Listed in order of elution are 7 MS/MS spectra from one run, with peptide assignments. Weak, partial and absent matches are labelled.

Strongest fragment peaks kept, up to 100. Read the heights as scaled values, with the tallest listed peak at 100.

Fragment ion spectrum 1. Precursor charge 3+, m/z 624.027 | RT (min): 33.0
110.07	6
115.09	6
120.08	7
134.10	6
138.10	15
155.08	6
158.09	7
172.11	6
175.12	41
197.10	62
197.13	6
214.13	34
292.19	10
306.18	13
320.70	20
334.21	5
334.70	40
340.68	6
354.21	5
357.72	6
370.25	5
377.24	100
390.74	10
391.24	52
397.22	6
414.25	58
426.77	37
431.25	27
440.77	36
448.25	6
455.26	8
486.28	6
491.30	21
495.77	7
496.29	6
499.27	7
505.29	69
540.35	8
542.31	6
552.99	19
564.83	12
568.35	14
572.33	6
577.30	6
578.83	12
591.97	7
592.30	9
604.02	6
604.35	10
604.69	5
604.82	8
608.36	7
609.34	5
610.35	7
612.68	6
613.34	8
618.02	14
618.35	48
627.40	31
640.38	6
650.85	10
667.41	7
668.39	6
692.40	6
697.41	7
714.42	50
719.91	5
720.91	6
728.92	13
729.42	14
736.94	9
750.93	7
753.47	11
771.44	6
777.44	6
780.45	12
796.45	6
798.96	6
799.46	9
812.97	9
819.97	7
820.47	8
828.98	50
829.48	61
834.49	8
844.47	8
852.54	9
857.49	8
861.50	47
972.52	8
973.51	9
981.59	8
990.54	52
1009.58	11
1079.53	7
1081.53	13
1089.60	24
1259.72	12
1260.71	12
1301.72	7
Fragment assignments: y(1) +R 175.12, y(4) +PAA 414.25, y(6) +GK[+28.0313] 627.40, y(7) +S 714.42, y(7) 2+ 357.72, y(8) +F 861.50, y(8) 2+ 431.25, y(9) +E 990.54, y(9) 2+ 495.77, y(10) +V 1089.60, y(12) +GI 1259.72, y(14) 2+ +GK[+28.0313] 736.94, y(15) 2+ +S 780.45, y(16) 2+ +P 828.98, y(16) 3+ 552.99, b(2) +GR 214.13, b(6) 2+ 306.18, b(7) +G 668.39, b(7) 2+ 334.70, b(8) 2+ +I 391.24, b(9) 2+ +V 440.77, b(10) +E 1009.58, b(10) 2+ 505.29, b(11) 2+ +F 578.83, b(13) 2+ +SG 650.85, b(14) 2+ +K[+28.0313] 728.92, b(15) 2+ +P 777.44, b(16) 2+ +A 812.97, y(1)-NH3 158.09, y(4)-NH3 397.22, y(7)-NH3 697.41, y(8)-NH3 844.47, y(9)-H2O 972.52, y(9)-NH3 973.51, y(15)-H2O 2+ 771.44, y(16)-H2O 2+ 819.97, y(16)-NH3 2+ 820.47, b(2)-NH3 197.10, b(10)-H2O 2+ 496.29, b(12)-H2O 2+ 613.34, b(14)-H2O 2+ 719.91, a(10) 981.59, prec-H2O 3+ 618.02, prec-NH3 3+ 618.35, FSGK[+28.0313] internal 448.25, PSGK[+28.0313]G internal 455.26, PSGK[+28.0313]GI internal 568.35, immonium F 120.08, b(14) 2+ iso1 729.42, y(16) 2+ iso1 829.48
Ranked matches:
- GRPSGK[+28.0313]GIVEFSGK[+28.0313]PAAR (confidence 85%)
From protein: Non-POU domain-containing octamer-binding protein (Nono, Q99K48)

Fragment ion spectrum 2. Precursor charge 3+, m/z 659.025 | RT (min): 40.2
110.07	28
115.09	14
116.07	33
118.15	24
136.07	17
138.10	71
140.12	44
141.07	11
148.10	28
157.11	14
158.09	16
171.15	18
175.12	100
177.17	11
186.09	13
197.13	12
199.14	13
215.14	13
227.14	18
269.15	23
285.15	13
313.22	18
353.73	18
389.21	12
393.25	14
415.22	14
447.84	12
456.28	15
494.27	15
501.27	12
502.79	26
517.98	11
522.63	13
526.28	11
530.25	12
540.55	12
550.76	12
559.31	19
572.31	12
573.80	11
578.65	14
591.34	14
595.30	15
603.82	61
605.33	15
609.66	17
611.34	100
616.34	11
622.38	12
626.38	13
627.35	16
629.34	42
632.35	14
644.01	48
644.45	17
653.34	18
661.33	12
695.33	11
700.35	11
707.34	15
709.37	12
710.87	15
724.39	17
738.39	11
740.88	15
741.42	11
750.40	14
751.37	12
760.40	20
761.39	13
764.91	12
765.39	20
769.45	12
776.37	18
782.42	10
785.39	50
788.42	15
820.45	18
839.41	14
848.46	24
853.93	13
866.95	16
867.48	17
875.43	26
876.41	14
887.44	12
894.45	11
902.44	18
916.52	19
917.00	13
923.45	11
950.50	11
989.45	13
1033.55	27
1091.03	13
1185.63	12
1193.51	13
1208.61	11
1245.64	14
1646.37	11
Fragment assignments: y(1) +R 175.12, y(5) 622.38, y(7) +PE 848.46, y(8) 2+ +R 502.79, y(10) 2+ +SD 603.82, y(11) 2+ +D 661.33, y(12) 2+ +V 710.87, y(13) 2+ +V 760.40, y(16) 2+ +VGK[+28.0313] 916.52, y(16) 3+ 611.34, b(4) 456.28, b(7) +VVD 769.45, y(1)-H2O 157.11, y(1)-NH3 158.09, y(5)-NH3 605.33, y(8)-NH3 2+ 494.27, y(10)-NH3 2+ 595.30, b(14)-NH3 2+ 740.88, a(1) 116.07, a(2) 215.14, prec-NH3 3+ 653.34, VGK[+28.0313] internal 313.22
Ranked matches:
- [+28.0313]-DVGK[+28.0313]VVDSDRPEGSK[+28.0313]FR (confidence 90%)

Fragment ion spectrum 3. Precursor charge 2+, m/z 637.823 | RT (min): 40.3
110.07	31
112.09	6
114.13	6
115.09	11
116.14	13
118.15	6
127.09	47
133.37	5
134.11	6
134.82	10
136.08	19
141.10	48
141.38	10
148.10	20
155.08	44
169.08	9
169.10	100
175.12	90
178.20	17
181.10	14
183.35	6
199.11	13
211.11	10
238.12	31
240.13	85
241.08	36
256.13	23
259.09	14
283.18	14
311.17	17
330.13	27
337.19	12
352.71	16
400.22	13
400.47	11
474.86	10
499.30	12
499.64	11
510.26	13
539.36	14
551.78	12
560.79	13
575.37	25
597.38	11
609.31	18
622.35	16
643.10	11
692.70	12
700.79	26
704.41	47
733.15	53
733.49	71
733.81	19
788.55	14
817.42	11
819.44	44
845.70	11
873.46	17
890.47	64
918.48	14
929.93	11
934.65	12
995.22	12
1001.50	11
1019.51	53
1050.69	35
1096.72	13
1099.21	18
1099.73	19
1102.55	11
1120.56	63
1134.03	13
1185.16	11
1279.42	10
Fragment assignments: y(1) +R 175.12, y(4) +LMK[+28.0313] 575.37, y(5) +E 704.41, y(5) 2+ 352.71, y(6) +D 819.44, y(7) +A 890.47, y(8) +E 1019.51, y(8) 2+ 510.26, y(9) +T 1120.56, y(9) 2+ 560.79, y(10) 2+ +P 609.31, b(2) +GP 155.08, b(3) +T 256.13, y(7)-NH3 873.46, y(8)-H2O 1001.50, y(9)-H2O 1102.55, y(9)-H2O 2+ 551.78, b(3)-H2O 238.12, a(2) 127.09, immonium R-NH3 112.09
Ranked matches:
- GPTEADELMK[+28.0313]R (confidence 85%)
From protein: Glucose-6-phosphate 1-dehydrogenase X (G6pdx, Q00612)

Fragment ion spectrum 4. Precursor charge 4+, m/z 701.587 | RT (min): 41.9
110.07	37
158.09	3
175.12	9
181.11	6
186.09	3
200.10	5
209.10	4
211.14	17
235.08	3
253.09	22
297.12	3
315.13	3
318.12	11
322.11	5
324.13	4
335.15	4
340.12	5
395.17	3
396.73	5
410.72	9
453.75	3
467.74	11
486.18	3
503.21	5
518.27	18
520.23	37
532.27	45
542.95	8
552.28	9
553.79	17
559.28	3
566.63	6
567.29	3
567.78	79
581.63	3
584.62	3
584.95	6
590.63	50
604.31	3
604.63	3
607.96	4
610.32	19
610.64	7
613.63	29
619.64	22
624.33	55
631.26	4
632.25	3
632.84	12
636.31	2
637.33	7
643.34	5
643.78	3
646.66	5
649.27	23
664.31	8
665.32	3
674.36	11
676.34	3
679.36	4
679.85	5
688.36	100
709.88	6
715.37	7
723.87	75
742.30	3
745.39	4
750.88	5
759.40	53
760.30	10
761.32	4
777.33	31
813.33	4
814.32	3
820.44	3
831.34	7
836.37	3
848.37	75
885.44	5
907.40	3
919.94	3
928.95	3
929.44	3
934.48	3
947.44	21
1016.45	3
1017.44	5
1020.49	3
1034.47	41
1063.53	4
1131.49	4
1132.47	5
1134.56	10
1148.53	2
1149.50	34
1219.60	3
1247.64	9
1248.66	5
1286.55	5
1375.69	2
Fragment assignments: y(1) +R 175.12, y(2) +C[+57.0215] 335.15, y(4) +GQ 520.23, y(5) +E 649.27, y(6) +Q 777.33, y(7) +A 848.37, y(8) +V 947.44, y(9) +S 1034.47, y(10) +D 1149.50, y(11) +H 1286.55, y(11) 2+ 643.78, b(5) 664.31, b(6) +K[+28.0313] 820.44, b(6) 2+ 410.72, b(7) +N 934.48, b(7) 2+ 467.74, b(8) +E 1063.53, b(8) 2+ 532.27, b(9) +A 1134.56, b(9) 2+ 567.78, b(10) +I 1247.64, b(10) 2+ 624.33, b(11) 2+ +Q 688.36, b(12) 2+ +A 723.87, b(13) 2+ +A 759.40, b(14) 3+ +H 552.28, b(15) 2+ +D 885.44, b(15) 3+ 590.63, b(16) 2+ +S 928.95, b(16) 3+ 619.64, b(18) 3+ +VA 676.34, y(1)-NH3 158.09, y(2)-NH3 318.12, y(4)-NH3 503.21, y(5)-NH3 632.25, y(6)-NH3 760.30, y(7)-NH3 831.34, y(9)-H2O 1016.45, y(9)-NH3 1017.44, y(10)-H2O 1131.49, y(10)-NH3 1132.47, b(2)-NH3 211.14, b(11)-H2O 2+ 679.36, b(12)-NH3 2+ 715.37, b(13)-NH3 2+ 750.88, b(16)-H2O 2+ 919.94, a(5) 636.31, AH-CO internal 181.11, GQ internal 186.09, QA internal 200.10, AH internal 209.10, HD internal 253.09, NEA-H2O internal 297.12, NEA internal 315.13, HDS-H2O internal 322.11, AHD internal 324.13, HDS internal 340.12, AAHD internal 395.17, immonium H 110.07, b(11)-H2O 2+ iso1 679.85
Ranked matches:
- AK[+28.0313]C[+57.0215]FEK[+28.0313]NEAIQAAHDSVAQEGQC[+57.0215]R (confidence 85%)
From protein: Ubiquitin carboxyl-terminal hydrolase isozyme L1 (Uchl1, Q9R0P9)

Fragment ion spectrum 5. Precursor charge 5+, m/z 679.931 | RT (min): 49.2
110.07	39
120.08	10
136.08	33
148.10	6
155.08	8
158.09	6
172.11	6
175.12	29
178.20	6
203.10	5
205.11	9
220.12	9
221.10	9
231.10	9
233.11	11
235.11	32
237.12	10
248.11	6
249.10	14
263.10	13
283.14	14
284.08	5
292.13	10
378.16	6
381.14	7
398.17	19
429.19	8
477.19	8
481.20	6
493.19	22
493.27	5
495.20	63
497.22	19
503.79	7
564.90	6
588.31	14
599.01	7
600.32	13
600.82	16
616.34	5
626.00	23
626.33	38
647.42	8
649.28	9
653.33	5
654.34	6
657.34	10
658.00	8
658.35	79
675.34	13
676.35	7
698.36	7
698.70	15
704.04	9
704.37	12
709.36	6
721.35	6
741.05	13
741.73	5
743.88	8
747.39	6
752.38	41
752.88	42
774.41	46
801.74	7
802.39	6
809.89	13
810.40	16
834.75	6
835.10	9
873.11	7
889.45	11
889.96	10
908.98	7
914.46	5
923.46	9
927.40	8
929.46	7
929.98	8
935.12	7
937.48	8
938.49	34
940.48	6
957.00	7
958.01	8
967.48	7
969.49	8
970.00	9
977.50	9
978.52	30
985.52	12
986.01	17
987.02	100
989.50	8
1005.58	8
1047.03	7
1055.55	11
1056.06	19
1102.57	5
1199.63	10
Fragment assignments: y(1) +R 175.12, y(5) 588.31, y(6) +S 675.34, y(7) +V 774.41, y(8) +D 889.45, y(14) 2+ 752.38, y(15) 2+ +D 809.89, y(16) 2+ +K[+32.0564] 889.96, y(17) 2+ +P 938.49, y(17) 3+ 626.00, y(18) 2+ +P 987.02, y(18) 3+ 658.35, y(19) 2+ +H 1055.55, y(19) 3+ 704.04, y(22) 3+ +TYQ 834.75, y(23) 3+ +D 873.11, b(4) 497.22, y(1)-NH3 158.09, y(6)-H2O 657.34, y(14)-NH3 2+ 743.88, y(17)-NH3 2+ 929.98, y(18)-NH3 2+ 978.52, y(19)-NH3 2+ 1047.03, PG internal 155.08, DF internal 263.10, PGQ internal 283.14, YQ internal 292.13, DPGQ internal 398.17, YQH internal 429.19, immonium H 110.07, immonium F 120.08, immonium Y 136.08, y(17) 3+ iso1 626.33, y(14) 2+ iso1 752.88, y(15) 2+ iso1 810.40, y(19) 2+ iso1 1056.06
Ranked matches:
- [+32.0564]-SDFDPGQDTYQHPPK[+32.0564]DSSGQRVDVSPTSQR (confidence 40%)

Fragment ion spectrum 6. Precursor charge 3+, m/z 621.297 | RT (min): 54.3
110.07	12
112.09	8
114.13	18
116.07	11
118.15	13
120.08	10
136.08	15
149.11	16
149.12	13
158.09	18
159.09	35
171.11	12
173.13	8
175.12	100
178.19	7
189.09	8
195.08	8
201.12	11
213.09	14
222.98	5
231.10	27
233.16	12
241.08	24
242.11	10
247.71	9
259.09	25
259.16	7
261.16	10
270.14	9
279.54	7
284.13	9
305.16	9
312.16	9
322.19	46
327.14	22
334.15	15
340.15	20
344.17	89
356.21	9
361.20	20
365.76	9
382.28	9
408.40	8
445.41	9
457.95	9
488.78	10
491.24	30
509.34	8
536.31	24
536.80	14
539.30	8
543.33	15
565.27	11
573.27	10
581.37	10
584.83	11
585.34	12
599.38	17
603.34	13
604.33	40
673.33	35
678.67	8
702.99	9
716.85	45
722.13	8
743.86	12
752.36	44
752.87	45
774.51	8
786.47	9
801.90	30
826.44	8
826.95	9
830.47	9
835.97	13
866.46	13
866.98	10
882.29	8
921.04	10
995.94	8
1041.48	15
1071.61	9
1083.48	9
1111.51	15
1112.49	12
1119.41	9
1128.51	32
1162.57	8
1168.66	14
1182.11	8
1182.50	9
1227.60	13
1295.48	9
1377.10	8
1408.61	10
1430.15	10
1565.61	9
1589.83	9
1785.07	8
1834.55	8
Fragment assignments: y(1) +R 175.12, y(2) +F 322.19, y(4) +NE 565.27, y(9) 2+ 573.27, y(11) 2+ +TV 673.33, y(12) 2+ +S 716.85, y(13) 2+ +A 752.36, y(14) 2+ +V 801.90, b(2) +EE 259.09, y(1)-NH3 158.09, y(2)-NH3 305.16, y(8)-NH3 1041.48, y(9)-NH3 1128.51, y(10)-NH3 1227.60, b(2)-H2O 241.08, b(3)-H2O 340.15, a(2) 231.10, immonium R-NH3 112.09, immonium F 120.08, immonium Y 136.08, y(13) 2+ iso1 752.87
Ranked matches:
- EEVASTVSSSYRNEFR picked at isotope +1 (confidence 99%)
From protein: Microtubule-associated protein 6 (Map6, Q7TSJ2)

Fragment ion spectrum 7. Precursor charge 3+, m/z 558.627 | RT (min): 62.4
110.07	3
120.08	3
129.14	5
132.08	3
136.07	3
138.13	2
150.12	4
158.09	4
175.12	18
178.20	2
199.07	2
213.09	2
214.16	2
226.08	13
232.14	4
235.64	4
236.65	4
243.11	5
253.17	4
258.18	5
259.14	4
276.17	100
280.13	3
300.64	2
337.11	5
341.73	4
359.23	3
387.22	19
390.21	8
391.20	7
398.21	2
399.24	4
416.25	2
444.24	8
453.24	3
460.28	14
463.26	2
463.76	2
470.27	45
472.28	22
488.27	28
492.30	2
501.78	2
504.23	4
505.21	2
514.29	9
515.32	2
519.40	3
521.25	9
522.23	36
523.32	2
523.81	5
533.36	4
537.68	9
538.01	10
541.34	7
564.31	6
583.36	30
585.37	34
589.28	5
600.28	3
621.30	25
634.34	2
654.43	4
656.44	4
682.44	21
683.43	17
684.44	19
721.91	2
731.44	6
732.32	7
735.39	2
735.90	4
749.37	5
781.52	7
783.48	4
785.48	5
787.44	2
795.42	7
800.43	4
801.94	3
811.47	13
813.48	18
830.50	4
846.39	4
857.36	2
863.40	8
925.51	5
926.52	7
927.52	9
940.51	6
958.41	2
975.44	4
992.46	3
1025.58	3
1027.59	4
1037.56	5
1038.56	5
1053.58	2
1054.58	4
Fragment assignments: y(1) +R 175.12, y(2) +T 276.17, y(4) +MD 522.23, y(5) +V 621.30, y(6) +Q 749.37, y(7) +N 863.40, y(8) +E 992.46, b(4) 470.27, b(4) 2+ 235.64, b(5) +I 583.36, b(6) +V 682.44, b(7) +E 811.47, b(8) +N 925.51, b(8) 2+ 463.26, b(9) +Q 1053.58, y(1)-NH3 158.09, y(2)-NH3 259.14, y(4)-H2O 504.23, y(4)-NH3 505.21, y(7)-NH3 846.39, y(8)-NH3 975.44, b(2)-NH3 253.17, b(4)-NH3 453.24, a(6) 654.43, a(9) 1025.58, NQ internal 243.11, b(8) 2+ iso1 463.76
Ranked matches:
- IRAD[+14.0157]IVENQVMDTR (confidence 85%)
From protein: Glutathione S-transferase Mu 1 (Gstm1, P10649)

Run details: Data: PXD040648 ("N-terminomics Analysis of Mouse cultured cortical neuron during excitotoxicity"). The specimen is from Mus musculus. Conditions of this sample: strain: C57BL/6; material: primary cortical neurons (embryonic, 7 days in vitro); medium: neurobasal medium with B27; extract: N-terminal peptide enrichment (TAILS); fraction: fraction 2. For digestion, trypsin was used. Run on LTQ Orbitrap, fragmented with HCD.